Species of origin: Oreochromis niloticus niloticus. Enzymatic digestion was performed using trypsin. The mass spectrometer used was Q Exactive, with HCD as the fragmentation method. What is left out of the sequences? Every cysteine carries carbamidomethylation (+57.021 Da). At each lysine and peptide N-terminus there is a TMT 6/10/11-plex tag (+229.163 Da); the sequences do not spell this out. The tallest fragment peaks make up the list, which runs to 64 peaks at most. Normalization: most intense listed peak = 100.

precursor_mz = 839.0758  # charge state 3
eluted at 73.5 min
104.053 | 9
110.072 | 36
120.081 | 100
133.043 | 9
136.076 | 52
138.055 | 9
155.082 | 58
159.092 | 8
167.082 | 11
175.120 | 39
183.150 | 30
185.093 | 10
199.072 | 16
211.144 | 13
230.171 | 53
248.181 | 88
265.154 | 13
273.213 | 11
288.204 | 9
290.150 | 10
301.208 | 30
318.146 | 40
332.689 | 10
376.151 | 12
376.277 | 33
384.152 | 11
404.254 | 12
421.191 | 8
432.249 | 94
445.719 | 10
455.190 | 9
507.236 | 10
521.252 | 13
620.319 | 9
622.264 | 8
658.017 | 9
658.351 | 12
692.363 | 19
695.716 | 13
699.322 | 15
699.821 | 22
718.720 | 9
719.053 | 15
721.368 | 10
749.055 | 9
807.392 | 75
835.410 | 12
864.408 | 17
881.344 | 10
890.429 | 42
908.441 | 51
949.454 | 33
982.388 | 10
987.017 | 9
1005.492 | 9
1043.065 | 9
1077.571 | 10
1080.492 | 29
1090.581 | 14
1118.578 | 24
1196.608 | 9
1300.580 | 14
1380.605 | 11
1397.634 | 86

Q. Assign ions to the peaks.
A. M immonium (104.053) | Y immonium (136.076) | int PG (155.082) | y1 (175.120) | int PI-CO (183.150) | int PI (211.144) | tag ion (230.171) | a1 (273.213) | b1 (301.208) | int PGY (318.146) | int PYD (376.151) | a2 (404.254) | b2 (432.249) | y4 (521.252) | y5 (620.319) | b4 (692.363) | y12++ (699.322) | y12++ M+1 (699.821) | y6 (721.368) | b5 (807.392) | y7 (835.410) | b6-H2O (890.429) | b6 (908.441) | y8 (949.454) | b7 (1005.492) | y9 (1080.492) | a8 (1090.581) | b8 (1118.578) | y11 (1300.580) | y12-NH3 (1380.605) | y12 (1397.634)

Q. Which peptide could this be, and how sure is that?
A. AMPYDTPIPGYMNNTVNTMR [confident]

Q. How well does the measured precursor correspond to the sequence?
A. The calculated m/z equals 839.0709; accordingly, the error equals +5.9 ppm.

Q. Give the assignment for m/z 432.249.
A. What appears at m/z 432.249 is b2, namely the first 2 residues (AM), charge 1+.

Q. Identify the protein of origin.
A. Alpha-1,4 glucan phosphorylase (PYGL, A0A669BSK7), residues 224 to 243.